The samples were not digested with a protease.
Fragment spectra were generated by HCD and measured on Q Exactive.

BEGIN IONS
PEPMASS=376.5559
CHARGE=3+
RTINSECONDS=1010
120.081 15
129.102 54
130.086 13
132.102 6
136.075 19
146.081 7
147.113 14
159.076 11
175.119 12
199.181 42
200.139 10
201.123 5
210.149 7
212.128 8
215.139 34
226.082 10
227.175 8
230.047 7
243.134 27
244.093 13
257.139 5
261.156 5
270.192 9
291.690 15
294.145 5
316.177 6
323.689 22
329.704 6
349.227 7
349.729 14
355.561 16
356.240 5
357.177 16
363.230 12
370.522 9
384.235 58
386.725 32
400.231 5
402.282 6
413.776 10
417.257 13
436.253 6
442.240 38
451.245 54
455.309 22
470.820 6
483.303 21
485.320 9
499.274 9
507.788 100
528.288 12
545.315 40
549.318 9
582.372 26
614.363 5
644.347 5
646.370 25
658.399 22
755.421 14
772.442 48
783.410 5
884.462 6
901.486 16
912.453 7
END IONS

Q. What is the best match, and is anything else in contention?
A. ILENIQRNK (confident, 99%)

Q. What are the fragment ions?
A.
129.102: y1-H2O+
130.086: y1-NH3+
147.113: y1+
199.181: a2+
215.139: int. LE-CO
226.082: int. EN-H2O
227.175: b2+
243.134: int. LE
244.093: int. EN
261.156: y2+
329.704: y5++
357.177: int. LEN
386.725: y6++
400.231: y3-NH3+
417.257: y3+
442.240: y7-H2O++
451.245: y7++
499.274: y8-NH3++
507.788: y8++
528.288: y4-NH3+
545.315: y4+
658.399: y5+
755.421: y6-NH3+
772.442: y6+
884.462: y7-NH3+
901.486: y7+
Probably co-isolated: RINVPM(+15.99)VRK [z=3] - b2+ 270.192, b3+ 384.235, y3+ 402.282, b4+ 483.303, y4+ 549.318, y5+ 646.370